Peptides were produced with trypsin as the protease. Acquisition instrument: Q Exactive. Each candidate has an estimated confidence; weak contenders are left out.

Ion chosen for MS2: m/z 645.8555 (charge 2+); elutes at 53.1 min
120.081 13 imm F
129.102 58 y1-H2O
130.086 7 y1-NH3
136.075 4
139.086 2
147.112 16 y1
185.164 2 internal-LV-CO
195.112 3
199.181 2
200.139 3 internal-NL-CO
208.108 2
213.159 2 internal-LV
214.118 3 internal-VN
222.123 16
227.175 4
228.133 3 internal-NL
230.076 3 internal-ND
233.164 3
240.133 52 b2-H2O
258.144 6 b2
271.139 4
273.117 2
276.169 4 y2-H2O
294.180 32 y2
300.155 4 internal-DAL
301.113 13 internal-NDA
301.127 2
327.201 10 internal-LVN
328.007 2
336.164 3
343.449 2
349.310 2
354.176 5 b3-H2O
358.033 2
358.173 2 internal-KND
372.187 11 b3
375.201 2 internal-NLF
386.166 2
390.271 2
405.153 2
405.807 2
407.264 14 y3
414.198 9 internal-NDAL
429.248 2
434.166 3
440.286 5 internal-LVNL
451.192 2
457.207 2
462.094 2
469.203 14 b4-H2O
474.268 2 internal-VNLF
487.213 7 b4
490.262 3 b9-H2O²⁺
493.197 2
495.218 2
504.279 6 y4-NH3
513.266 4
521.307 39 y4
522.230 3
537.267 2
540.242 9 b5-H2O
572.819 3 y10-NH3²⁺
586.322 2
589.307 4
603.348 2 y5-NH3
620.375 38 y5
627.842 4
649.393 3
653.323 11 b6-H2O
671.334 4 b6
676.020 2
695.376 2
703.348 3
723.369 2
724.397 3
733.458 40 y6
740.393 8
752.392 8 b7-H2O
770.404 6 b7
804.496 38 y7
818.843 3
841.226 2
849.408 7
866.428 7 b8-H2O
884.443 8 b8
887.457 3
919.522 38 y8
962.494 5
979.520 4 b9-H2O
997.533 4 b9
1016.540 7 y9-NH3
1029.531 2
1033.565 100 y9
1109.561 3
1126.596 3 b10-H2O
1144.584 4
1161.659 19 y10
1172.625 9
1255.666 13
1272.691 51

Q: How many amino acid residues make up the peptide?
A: A total of 11 residues.

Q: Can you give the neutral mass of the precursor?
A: 1289.696 Da [(m/z − 1.00728) × 2].

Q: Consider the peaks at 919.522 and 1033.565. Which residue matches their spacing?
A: The gap is 114.043, which matches asparagine (N), residue mass 114.043.

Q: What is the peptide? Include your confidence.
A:
- EKNDALVNLFK (99%)

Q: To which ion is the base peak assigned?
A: The peak at m/z 1033.565 is assigned to y9, which represents the last 9 residues (NDALVNLFK), charge 1+.